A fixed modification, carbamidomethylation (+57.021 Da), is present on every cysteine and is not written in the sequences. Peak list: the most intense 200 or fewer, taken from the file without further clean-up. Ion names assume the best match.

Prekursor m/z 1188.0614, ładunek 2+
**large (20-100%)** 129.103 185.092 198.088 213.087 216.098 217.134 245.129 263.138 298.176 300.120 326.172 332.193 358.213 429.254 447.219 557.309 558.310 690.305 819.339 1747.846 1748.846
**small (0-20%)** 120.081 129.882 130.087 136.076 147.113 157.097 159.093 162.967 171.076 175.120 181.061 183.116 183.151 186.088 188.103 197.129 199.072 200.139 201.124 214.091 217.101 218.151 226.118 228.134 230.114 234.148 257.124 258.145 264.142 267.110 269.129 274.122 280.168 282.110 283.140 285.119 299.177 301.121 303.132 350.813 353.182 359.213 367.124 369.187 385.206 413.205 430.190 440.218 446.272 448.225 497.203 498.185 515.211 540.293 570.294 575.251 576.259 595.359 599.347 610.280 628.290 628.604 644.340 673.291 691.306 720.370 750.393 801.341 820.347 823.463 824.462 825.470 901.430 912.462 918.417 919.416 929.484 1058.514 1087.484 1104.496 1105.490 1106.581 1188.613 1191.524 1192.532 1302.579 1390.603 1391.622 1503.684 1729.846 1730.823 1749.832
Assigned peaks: 120.08 = immonium F, 129.10 = y1-H2O, 130.09 = y1-NH3, 147.11 = y1, 159.09 = immonium W, 188.10 = a2, 198.09 = b2-H2O, 199.07 = b2-NH3, 216.10 = b2, 217.10 = b2 iso1, 258.15 = y2-NH3, 282.11 = int SPD-H2O, 285.12 = b3-H2O, 300.12 = int SPD, 301.12 = int SPD iso1, 303.13 = b3, 326.17 = int PDI, 332.19 = y3, 358.21 = int IPF, 359.21 = int IPF iso1, 413.21 = int SPDI, 430.19 = y4-NH3, 447.22 = y4, 448.23 = y4 iso1, 497.20 = b5-H2O, 498.19 = b5-NH3, 515.21 = b5, 557.31 = int PFLAQ, 570.29 = int PDIPF, 576.26 = y5, 610.28 = b6-H2O, 628.29 = b6, 644.34 = int PFLAQS, 673.29 = y6-NH3, 690.31 = y6, 691.31 = y6 iso1, 801.34 = y7-H2O, 819.34 = y7, 820.35 = y7 iso1, 918.42 = y8, 919.42 = y8 iso1, 1087.48 = y9-NH3, 1104.50 = y9, 1105.49 = y9 iso1, 1191.52 = y10, 1192.53 = y10 iso1, 1302.58 = y11-NH3, 1390.60 = y12, 1503.68 = y13, 1729.85 = y15-H2O, 1730.82 = y15-NH3, 1747.85 = y15, 1748.85 = y15 iso1
Suggested sequence: NTSPDIPFLAQSWVENEN[Deamidated]GQK
Certainty: 99%
Not ruled out: none close
PTMs: deamidation on N18
Precursor mass error: +0.2 ppm
Explained intensity: 55%
Backbone bonds with an ion: 15 of 20
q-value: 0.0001
Protein: Chaperone protein PmfD (pmfD, P53520)
Position in protein: 50-70
Taxon: Proteus mirabilis
Measured neutral mass: 2374.108 Da
Order not fixed by the main ion series: N1-T2, P4-D5, P7-F8, A10-Q11, G19-Q20

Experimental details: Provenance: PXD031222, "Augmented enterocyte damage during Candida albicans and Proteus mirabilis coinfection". Species in the dataset: Candida albicans and Proteus mirabilis HI4320. The protease used was trypsin. Data acquired on Q Exactive HF.